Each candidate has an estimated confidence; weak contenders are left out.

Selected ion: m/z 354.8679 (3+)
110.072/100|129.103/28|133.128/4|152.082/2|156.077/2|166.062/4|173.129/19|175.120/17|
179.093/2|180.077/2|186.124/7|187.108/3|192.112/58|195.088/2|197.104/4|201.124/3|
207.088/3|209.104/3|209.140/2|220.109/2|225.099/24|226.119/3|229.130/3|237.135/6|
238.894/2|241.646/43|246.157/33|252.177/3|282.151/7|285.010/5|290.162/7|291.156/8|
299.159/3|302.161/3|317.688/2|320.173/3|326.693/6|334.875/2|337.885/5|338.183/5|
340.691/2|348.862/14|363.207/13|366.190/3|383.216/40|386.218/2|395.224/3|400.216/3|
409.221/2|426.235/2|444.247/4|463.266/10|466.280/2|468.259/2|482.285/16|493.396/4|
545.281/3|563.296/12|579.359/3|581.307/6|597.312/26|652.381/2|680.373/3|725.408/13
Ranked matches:
1. HSIKDVHAR	very strong
Modifications: none; Elemental formula: C45H75N17O13; Theoretical neutral mass: 1061.5730 Da; Mass error: +8.3 ppm; Observed mass: 1061.582 Da; Order not shown by the fragments: none
Peak assignments:
110.072/100 = imm(H)|129.103/28 = unknown|133.128/4 = unknown|152.082/2 = unknown|156.077/2 = unknown|166.062/4 = unknown|173.129/19 = int(SI-CO)|175.120/17 = y1|
179.093/2 = unknown|180.077/2 = unknown|186.124/7 = unknown|187.108/3 = unknown|192.112/58 = y3++|195.088/2 = unknown|197.104/4 = a2|201.124/3 = int(SI)|
207.088/3 = b2-H2O|209.104/3 = int(HA)|209.140/2 = int(VH-CO)|220.109/2 = unknown|225.099/24 = b2|226.119/3 = unknown|229.130/3 = y2-NH3|237.135/6 = int(VH)|
238.894/2 = unknown|241.646/43 = y4++|246.157/33 = y2|252.177/3 = unknown|282.151/7 = b5-H2O++|285.010/5 = unknown|290.162/7 = unknown|291.156/8 = b5++|
299.159/3 = y5++|302.161/3 = unknown|317.688/2 = unknown|320.173/3 = b3-H2O|326.693/6 = unknown|334.875/2 = unknown|337.885/5 = unknown|338.183/5 = b3|
340.691/2 = b6++|348.862/14 = prec-H2O+++|363.207/13 = y6++|366.190/3 = y3-NH3|383.216/40 = y3|386.218/2 = unknown|395.224/3 = unknown|400.216/3 = b7-H2O++|
409.221/2 = b7++|426.235/2 = unknown|444.247/4 = int(SIKD)|463.266/10 = y8++|466.280/2 = b4|468.259/2 = unknown|482.285/16 = y4|493.396/4 = unknown|
545.281/3 = unknown|563.296/12 = b5-H2O|579.359/3 = unknown|581.307/6 = b5|597.312/26 = y5|652.381/2 = a6|680.373/3 = b6|725.408/13 = y6

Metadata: Biological source: Homo sapiens. Experimental condition: strain: SH-SY5Y; material: cells; genotype: tetracycline-inducible TrkA expression, induced; treatment: NGF, unstimulated control (SILAC mix); method: Q Exactive, triple SILAC labelling; extract: TrkA interactome pull-down; silac time points: 0, 5, 10 min. Proteins were digested with trypsin. The experiment used HCD for fragmentation.